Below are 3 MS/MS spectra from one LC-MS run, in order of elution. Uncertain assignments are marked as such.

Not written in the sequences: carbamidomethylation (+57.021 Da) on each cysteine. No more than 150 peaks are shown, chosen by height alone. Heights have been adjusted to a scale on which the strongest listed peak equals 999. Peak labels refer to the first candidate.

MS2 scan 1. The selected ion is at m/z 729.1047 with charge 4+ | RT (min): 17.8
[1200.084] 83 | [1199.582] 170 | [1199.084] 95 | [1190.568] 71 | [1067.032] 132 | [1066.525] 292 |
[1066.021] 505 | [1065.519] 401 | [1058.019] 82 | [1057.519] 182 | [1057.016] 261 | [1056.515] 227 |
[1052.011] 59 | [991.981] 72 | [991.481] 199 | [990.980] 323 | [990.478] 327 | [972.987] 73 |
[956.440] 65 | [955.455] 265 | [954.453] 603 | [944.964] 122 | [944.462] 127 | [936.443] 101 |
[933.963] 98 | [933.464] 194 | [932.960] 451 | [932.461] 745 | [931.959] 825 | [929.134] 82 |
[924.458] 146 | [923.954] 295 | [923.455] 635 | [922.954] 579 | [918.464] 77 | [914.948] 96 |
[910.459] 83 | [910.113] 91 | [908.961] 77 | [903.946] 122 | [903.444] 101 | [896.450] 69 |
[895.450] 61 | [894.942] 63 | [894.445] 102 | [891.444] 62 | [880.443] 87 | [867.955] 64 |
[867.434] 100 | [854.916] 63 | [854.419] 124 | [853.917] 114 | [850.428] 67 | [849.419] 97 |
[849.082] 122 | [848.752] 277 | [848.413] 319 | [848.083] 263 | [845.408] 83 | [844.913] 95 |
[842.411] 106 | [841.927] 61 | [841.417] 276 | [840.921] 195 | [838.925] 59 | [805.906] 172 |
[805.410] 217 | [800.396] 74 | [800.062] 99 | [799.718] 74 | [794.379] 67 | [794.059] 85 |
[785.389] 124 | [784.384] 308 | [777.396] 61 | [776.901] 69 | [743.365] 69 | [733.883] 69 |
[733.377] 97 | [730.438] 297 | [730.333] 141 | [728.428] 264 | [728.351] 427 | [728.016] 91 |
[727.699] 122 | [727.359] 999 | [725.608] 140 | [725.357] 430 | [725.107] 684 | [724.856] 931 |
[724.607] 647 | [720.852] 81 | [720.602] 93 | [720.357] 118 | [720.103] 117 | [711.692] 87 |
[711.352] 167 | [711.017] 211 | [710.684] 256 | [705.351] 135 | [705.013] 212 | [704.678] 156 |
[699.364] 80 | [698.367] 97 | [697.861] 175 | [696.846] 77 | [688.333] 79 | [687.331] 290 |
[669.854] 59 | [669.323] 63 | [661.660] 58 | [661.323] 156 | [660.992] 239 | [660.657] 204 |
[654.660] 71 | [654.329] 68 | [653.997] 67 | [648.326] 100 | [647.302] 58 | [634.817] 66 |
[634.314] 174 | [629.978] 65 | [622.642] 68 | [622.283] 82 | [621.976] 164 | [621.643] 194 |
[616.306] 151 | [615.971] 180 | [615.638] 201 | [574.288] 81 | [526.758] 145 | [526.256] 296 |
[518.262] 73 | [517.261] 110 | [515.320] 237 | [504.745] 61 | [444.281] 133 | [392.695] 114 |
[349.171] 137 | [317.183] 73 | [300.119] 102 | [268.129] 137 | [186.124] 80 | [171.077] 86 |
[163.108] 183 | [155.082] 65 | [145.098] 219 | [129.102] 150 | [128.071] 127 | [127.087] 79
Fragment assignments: nothing assigned
Potential peptides: unknown

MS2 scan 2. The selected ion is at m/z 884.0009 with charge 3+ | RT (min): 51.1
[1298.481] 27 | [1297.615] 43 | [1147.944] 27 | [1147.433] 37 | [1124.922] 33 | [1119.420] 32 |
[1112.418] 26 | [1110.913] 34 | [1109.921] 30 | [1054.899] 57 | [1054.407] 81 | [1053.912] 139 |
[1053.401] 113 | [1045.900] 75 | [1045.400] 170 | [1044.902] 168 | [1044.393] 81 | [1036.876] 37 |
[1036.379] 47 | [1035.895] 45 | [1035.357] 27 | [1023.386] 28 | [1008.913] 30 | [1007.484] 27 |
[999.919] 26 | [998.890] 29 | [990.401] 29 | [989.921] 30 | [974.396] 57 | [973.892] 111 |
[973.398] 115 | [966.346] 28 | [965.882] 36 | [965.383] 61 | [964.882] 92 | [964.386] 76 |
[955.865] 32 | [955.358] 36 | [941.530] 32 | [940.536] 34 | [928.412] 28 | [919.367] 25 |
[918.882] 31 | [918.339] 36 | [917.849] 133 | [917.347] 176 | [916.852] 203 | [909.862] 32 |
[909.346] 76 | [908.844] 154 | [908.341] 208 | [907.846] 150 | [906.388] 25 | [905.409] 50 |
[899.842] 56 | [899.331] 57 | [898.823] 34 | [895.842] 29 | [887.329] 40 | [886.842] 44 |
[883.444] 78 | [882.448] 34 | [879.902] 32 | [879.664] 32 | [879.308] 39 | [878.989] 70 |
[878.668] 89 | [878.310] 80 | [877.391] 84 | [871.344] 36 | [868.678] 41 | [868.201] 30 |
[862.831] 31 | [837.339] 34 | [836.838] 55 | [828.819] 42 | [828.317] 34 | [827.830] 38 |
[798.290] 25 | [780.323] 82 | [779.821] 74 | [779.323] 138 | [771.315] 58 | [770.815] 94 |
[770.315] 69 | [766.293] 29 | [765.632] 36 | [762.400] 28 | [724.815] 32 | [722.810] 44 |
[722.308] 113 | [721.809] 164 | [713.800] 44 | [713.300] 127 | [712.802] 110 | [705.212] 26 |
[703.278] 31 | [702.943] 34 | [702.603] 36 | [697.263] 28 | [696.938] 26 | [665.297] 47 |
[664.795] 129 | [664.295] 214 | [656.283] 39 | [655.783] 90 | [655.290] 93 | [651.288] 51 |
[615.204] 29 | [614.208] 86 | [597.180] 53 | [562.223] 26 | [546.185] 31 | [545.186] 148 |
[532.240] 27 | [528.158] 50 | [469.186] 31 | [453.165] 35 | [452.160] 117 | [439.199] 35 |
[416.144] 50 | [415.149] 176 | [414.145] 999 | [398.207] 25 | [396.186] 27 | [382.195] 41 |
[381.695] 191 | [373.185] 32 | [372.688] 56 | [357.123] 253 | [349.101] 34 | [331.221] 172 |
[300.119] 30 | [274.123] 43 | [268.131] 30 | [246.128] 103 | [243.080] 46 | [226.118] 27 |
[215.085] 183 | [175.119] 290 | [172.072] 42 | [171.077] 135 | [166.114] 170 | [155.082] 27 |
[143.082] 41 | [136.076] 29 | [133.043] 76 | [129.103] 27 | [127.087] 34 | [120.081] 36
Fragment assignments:
y1 175.119
y2 331.221
y2(2+) 166.114
y5(2+) 381.695
y8(2+) 532.240
y10(2+) 664.295
y11(2+) 721.809
y12(2+) 779.323
y13(2+) 836.838
y14(2+) 916.852
y15(2+) 973.398
y16(2+) 1053.401
y18(2+) 1147.433
b3 357.123
b4 414.145
b5 545.186
b6 705.212
y5-18(2+) 372.688
y10-18(2+) 655.290
y10-17(2+) 655.783
y11-18(2+) 712.802
y11-17(2+) 713.300
y12-18(2+) 770.315
y12-17(2+) 770.815
y13-18(2+) 827.830
y13-17(2+) 828.317
y14-18(2+) 907.846
y14-17(2+) 908.341
y15-18(2+) 964.386
y16-17(2+) 1044.902
y17-18(2+) 1109.921
b5-17 528.158
a1 133.043
CI-28 internal 246.128
CI internal 274.123
GMC internal 349.101
imm. Y 136.076
y5-18(2+)+i 373.185
y5(2+)+i 382.195
b4+i 415.149
b5+i 546.185
y10-17(2+)+i 656.283
y10(2+)+i 664.795
y10(2+)+2i 665.297
y11-17(2+)+i 713.800
y11(2+)+i 722.308
y11(2+)+2i 722.810
y12-17(2+)+i 771.315
y12(2+)+i 779.821
y12(2+)+2i 780.323
y13-17(2+)+i 828.819
y13(2+)+i 837.339
y14-17(2+)+i 908.844
y14-17(2+)+2i 909.346
y14(2+)+i 917.347
y14(2+)+2i 917.849
y15-18(2+)+i 964.882
y15-18(2+)+2i 965.383
y15-18(2+)+3i 965.882
y15(2+)+i 973.892
y15(2+)+2i 974.396
y16-17(2+)+i 1045.400
y16-17(2+)+2i 1045.900
y16(2+)+i 1053.912
y16(2+)+2i 1054.407
y18(2+)+i 1147.944
Potential peptides: {"CVN[Ammonia-loss]GMCICDDDYTGEDCRDRR": 0.60}

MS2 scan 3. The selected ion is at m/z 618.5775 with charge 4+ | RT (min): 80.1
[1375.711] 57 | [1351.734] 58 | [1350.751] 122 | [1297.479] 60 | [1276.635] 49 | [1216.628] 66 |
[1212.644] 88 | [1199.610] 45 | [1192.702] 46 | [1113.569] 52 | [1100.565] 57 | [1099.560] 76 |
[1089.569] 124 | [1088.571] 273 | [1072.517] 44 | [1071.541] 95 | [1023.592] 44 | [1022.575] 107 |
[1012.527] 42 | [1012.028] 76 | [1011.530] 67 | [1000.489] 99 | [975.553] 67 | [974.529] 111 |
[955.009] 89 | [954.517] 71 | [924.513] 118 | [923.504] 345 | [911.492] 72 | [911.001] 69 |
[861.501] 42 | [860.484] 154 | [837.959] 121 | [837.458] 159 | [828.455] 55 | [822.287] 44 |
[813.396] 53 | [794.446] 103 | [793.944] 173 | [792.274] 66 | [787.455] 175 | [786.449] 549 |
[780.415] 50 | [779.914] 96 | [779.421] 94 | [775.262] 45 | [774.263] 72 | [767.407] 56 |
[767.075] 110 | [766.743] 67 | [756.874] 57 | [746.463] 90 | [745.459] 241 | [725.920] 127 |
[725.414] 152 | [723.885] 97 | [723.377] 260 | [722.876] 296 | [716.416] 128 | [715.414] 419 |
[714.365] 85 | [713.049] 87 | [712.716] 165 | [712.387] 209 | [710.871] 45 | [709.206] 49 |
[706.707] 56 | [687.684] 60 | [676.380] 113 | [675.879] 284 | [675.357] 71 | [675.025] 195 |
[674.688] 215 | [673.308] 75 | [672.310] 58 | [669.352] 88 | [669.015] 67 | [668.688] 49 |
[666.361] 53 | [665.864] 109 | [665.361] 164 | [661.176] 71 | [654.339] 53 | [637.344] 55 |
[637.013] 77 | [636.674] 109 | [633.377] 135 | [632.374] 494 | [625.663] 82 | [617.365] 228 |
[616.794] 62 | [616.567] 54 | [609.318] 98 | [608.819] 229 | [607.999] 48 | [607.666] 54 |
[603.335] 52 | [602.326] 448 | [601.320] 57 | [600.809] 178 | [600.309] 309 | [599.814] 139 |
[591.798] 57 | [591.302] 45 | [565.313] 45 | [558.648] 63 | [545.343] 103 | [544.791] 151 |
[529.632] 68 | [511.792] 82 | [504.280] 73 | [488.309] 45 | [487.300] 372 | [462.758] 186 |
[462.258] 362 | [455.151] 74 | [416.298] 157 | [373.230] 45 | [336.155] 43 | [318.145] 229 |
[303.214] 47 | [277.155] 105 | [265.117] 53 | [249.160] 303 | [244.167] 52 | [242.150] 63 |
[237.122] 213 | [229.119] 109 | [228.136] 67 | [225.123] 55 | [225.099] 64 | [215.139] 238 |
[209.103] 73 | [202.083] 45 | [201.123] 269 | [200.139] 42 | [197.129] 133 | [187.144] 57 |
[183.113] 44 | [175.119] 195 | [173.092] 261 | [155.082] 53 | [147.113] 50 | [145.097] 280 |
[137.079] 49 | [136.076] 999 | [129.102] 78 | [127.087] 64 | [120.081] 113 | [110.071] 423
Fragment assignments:
y1 175.119
y4 487.300
y5 602.326
y6 715.414
y7 786.449
y8 923.504
y8(2+) 462.258
y9 1022.575
y9(2+) 511.792
y13 1350.751
y13(2+) 675.879
y14(2+) 725.414
y15(2+) 793.944
y15(3+) 529.632
y16(2+) 837.458
y16(3+) 558.648
y17(2+) 911.001
y17(3+) 607.666
y18(2+) 954.517
y18(3+) 636.674
y19(2+) 1011.530
y19(3+) 674.688
y20(3+) 712.387
y21(3+) 766.743
b2 173.092
b3 336.155
y16-18(2+) 828.455
b2-18 155.082
b3-18 318.145
a2 145.097
LN-28 internal 200.139
IN[Deamidated]-28 internal 201.123
NS internal 202.083
HA internal 209.103
SH internal 225.099
LN internal 228.136
IN[Deamidated] internal 229.119
TY-28 internal 237.122
YL-28 internal 249.160
TY internal 265.117
YL internal 277.155
imm. H 110.071
imm. F 120.081
imm. Y 136.076
imm. Y+i 137.079
y8(2+)+i 462.758
y17(3+)+i 607.999
y18(3+)+i 637.013
y18(3+)+2i 637.344
y19(3+)+i 675.025
y19(3+)+2i 675.357
y13(2+)+i 676.380
y20(3+)+i 712.716
y20(3+)+2i 713.049
y6+i 716.416
y14(2+)+i 725.920
y21(3+)+i 767.075
y21(3+)+2i 767.407
y7+i 787.455
y15(2+)+i 794.446
y16(2+)+i 837.959
y8+i 924.513
y19(2+)+i 1012.028
y19(2+)+2i 1012.527
Potential peptides: {"ATYLNSFSHVGTGIVHAIN[Deamidated]NVVR with an M+1 precursor": 0.90}

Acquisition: Sample species: Mus musculus. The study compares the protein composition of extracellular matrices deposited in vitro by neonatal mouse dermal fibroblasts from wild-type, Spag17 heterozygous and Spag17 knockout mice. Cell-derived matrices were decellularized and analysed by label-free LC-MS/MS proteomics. Fibroblast-derived ECM decellularized (Triton X-100, ammonium hydroxide), solubilized in 8 M urea/DTT, deglycosylated, Lys-C/trypsin digested; nanoLC C18 120-min gradient, Orbitrap Velos Pro, data-dependent top-10 HCD. Experimental condition: material: extracellular matrix deposited by neonatal dermal fibroblasts; genotype: wild type; extract: decellularized matrix, urea solubilized, deglycosylated, Lys-C/trypsin digest. Proteins were cut into peptides with trypsin. The data come from LTQ Orbitrap Velos.